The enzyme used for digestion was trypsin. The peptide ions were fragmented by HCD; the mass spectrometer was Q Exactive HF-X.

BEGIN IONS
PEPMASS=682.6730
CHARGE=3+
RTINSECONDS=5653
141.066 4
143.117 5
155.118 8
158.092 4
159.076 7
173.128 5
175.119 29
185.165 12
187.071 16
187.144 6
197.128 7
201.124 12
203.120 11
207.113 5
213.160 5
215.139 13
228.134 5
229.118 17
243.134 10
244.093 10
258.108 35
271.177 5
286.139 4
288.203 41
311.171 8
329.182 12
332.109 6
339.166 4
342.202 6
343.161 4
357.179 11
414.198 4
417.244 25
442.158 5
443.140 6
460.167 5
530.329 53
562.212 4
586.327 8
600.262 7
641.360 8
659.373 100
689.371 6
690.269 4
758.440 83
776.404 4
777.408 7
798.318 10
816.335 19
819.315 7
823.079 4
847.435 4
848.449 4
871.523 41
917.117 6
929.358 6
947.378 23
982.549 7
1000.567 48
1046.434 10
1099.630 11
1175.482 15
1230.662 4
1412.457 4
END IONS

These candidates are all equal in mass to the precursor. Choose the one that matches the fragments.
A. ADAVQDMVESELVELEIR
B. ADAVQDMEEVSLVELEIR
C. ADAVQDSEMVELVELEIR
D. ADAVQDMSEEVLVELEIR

ADAVQDSEMVELVELEIR, labeled C. Matched b and y ions by option: 14 for A, 12 for B, 16 for C and 14 for D.

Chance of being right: 99%
Explained peaks:
y1-NH3	158.092
a2	159.076
y1	175.119
internal-LV-CO	185.165
b2	187.071
internal-VE-CO	201.124
internal-LV	213.160
internal-EL-CO	215.139
internal-VQ	228.134
internal-VE	229.118
internal-EL	243.134
internal-QD	244.093
b3	258.108
y2-NH3	271.177
internal-DAV	286.139
y2	288.203
a4	329.182
internal-DSE	332.109
b4-H2O	339.166
internal-VEL	342.202
internal-VQD	343.161
b4	357.179
internal-DAVQ	414.198
y3	417.244
internal-QDSE	460.167
y4	530.329
b6	600.262
y5-H2O	641.360
y5	659.373
y6	758.440
b8-H2O	798.318
b8	816.335
y7	871.523
b9-H2O	929.358
b9	947.378
y8-H2O	982.549
y8	1000.567
y9	1099.630
b11	1175.482